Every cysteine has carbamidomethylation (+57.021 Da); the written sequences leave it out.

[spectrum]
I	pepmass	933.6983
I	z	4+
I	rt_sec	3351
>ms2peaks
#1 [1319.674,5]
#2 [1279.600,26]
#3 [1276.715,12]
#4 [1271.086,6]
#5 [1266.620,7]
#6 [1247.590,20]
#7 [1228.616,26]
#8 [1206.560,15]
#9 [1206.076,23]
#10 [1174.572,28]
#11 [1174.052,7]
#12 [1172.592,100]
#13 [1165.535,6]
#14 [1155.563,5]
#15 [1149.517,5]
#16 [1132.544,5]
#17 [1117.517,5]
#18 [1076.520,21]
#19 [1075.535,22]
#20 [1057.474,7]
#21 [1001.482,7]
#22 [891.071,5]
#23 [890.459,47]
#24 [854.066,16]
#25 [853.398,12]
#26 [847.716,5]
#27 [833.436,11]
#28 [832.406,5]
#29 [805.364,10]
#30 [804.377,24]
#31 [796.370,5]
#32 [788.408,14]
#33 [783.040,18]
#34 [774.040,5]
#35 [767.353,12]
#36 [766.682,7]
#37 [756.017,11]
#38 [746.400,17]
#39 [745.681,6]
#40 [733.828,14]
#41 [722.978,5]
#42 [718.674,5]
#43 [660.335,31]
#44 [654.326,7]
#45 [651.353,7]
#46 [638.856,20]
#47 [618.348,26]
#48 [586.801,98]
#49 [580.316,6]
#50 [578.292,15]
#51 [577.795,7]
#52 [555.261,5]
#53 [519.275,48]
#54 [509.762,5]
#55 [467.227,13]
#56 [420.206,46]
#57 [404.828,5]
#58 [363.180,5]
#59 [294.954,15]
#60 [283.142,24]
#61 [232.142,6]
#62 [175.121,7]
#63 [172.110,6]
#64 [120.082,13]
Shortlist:
  EEEAPWAATERRMPGQCSVLLFPGQGSQVVGMGR selected as M+1 - 55%
  EEEAPWAATERRMPGQ(deam)CSVLLFPGQGSQVVGMGR - 35%
Protein: Malonyl-CoA-acyl carrier protein transacylase, mitochondrial (MCAT, Q8IVS2) | Position in protein: 46-79 | Precursor neutral mass: 3730.764 Da (M+1 peak)
Marked peaks under the best match: 120.08 = F immonium, 175.12 = y1, 232.14 = y2, 283.14 = internal PGQ, 363.18 = y3, 420.21 = y4, 509.76 = y10++, 519.28 = y5, 577.80 = y12-H2O++, 578.29 = y12-NH3++, 586.80 = y12++, 618.35 = y6, 660.34 = y13++, 746.40 = y7, 833.44 = y8, 890.46 = y9, 1001.48 = y10-NH3, 1075.54 = y11, 1155.56 = y12-NH3, 1172.59 = y12, 1319.67 = y13

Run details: This sample is of Homo sapiens origin. Dissociation method: HCD.